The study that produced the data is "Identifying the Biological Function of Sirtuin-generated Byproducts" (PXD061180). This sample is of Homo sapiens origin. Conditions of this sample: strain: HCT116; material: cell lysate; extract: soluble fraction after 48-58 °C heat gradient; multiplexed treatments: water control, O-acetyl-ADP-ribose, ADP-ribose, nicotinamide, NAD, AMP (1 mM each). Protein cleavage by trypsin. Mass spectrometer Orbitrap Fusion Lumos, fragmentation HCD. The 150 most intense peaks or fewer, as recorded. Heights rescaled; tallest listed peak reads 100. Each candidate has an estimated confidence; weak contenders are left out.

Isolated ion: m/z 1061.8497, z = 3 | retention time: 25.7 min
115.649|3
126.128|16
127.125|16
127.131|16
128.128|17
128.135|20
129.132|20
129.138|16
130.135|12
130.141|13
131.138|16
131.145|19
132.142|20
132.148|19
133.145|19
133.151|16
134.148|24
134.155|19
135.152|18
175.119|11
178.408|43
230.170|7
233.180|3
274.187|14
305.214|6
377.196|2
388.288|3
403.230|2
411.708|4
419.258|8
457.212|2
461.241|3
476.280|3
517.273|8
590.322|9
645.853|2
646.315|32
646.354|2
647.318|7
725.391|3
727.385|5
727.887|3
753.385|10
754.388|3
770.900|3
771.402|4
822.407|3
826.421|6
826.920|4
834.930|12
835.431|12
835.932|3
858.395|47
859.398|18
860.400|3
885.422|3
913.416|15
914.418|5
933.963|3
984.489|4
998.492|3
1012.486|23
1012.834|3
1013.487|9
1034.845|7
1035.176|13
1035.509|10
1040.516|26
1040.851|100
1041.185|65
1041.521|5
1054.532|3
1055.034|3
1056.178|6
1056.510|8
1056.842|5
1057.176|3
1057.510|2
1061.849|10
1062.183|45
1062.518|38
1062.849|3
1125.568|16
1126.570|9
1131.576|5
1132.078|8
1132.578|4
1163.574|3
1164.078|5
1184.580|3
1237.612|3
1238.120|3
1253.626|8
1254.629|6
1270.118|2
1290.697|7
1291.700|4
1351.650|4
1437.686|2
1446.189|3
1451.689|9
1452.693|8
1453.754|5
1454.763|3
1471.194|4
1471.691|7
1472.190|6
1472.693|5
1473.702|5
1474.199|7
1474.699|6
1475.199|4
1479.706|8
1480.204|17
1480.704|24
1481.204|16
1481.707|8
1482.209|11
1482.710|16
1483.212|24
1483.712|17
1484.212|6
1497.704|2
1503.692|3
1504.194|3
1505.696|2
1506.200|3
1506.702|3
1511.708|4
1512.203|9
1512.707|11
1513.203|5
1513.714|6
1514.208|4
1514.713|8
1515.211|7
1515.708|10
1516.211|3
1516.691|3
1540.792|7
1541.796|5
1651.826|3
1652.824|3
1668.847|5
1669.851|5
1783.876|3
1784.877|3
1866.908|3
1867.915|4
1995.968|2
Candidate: [TMTpro]-NGNYC[Carbamidomethyl]VLQM[Oxidation]DQSYK[TMTpro]PDENEVR (0.99)
Molecular formula: C122[13C]14H213N33[15N]4O46S2 | Calculated mass: 3182.5258 Da | Precursor mass error: +0.5 ppm | Intensity explained: 54% | Cleavages seen: 19 of 20 | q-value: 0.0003 | From protein: Bifunctional purine biosynthesis protein ATIC (ATIC, P31939) | Residues whose order the peaks leave open: P15-D16
Interpreted peaks: {"858.395": "y7", "646.315": "y5", "1040.516": "parent-CH4SO+++", "134.148": "reporter", "1012.486": "b6", "132.142": "reporter", "129.132": "reporter", "128.135": "reporter", "134.155": "reporter", "131.145": "reporter", "132.148": "reporter", "133.145": "reporter", "859.398": "y7 M+1", "135.152": "reporter", "128.128": "reporter", "131.138": "reporter", "133.151": "reporter", "1125.568": "b7", "129.138": "reporter", "126.128": "reporter", "127.125": "reporter", "127.131": "reporter", "913.416": "b5", "274.187": "y2", "130.141": "reporter", "834.930": "y11++", "130.135": "reporter", "835.431": "y11++ M+1", "175.119": "y1", "1061.849": "parent+++", "753.385": "b4", "590.322": "b3", "1451.689": "b10-CH4SO", "1126.570": "b7 M+1", "1013.487": "b6 M+1", "1056.510": "parent-NH3+++ M+1", "419.258": "b1", "517.273": "y4", "1253.626": "b8", "1452.693": "b10-CH4SO M+1", "647.318": "y5 M+1", "1290.697": "y8", "1540.792": "y10", "305.214": "cleaved tag", "1254.629": "b8 M+1", "1056.178": "parent-NH3+++", "826.421": "y11-NH3++", "1668.847": "y11", "914.418": "b5 M+1", "1669.851": "y11 M+1", "1164.078": "b14++ M+1", "1453.754": "y9", "727.385": "y9++", "1541.796": "y10 M+1", "1056.842": "parent-NH3+++ M+2", "1867.915": "y13-CH4SO M+1", "771.402": "y10++ M+1", "984.489": "a6", "826.920": "y11-NH3++ M+1", "1291.700": "y8 M+1", "1866.908": "y13-CH4SO", "1057.176": "parent-NH3+++ M+3", "754.388": "b4 M+1", "1784.877": "y12 M+1", "1652.824": "y11-NH3 M+1", "1783.876": "y12", "725.391": "a4", "835.932": "y11++ M+2", "885.422": "a5", "1651.826": "y11-NH3", "1163.574": "b14++", "476.280": "b2", "770.900": "y10++", "727.887": "y9++ M+1", "1454.763": "y9 M+1", "860.400": "y7 M+2", "645.853": "y8++", "646.354": "y8++ M+1", "403.230": "y3"}